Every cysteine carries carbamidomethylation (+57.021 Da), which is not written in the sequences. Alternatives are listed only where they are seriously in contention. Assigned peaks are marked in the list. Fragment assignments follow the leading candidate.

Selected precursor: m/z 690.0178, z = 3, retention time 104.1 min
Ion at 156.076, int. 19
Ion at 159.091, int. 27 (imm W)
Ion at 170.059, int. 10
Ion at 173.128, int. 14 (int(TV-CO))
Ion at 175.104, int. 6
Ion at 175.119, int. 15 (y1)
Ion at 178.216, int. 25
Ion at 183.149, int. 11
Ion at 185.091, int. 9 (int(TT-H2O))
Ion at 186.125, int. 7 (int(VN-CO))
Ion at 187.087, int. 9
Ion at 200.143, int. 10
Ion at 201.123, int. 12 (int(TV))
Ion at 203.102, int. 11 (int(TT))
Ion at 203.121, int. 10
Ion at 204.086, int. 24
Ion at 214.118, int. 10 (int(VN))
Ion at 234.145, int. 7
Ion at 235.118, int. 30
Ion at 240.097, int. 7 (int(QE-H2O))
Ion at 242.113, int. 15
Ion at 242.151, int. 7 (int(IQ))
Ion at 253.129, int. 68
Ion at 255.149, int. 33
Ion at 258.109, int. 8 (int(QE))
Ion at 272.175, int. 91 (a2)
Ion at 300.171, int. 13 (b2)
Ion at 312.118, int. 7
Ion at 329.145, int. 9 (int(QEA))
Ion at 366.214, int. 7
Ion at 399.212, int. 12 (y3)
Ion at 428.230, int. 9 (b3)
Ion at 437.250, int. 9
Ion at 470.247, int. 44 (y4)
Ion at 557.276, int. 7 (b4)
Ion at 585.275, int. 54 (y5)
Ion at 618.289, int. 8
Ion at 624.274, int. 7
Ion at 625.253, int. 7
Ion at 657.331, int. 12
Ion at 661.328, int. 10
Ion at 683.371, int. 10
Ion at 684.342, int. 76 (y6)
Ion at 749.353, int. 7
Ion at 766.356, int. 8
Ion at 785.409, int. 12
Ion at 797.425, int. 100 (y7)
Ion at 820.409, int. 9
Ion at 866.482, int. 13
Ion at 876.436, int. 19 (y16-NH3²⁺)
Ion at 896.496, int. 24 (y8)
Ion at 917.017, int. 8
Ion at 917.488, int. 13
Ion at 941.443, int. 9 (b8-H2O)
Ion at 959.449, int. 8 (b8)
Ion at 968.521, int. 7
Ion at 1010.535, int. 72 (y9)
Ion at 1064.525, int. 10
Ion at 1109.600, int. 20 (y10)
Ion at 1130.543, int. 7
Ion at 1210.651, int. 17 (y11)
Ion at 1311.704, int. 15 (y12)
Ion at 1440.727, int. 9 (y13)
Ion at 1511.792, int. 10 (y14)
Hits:
  WIQEAETTVNVLVDASHR, probability 0.99
Mass error: -3.4 ppm; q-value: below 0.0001; Measured neutral mass: 2067.032 Da; Order taken from the database: W1-I2, S16-H17

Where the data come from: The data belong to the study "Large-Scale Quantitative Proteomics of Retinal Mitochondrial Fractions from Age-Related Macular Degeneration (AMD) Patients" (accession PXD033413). The biological source of the sample is Homo sapiens. The sample: material: retinal pigment epithelium, organelle-enriched fraction; clinical group: early AMD (Minnesota Grading System stage 2). The proteins were cleaved with trypsin. Acquisition was done on Orbitrap Fusion Lumos.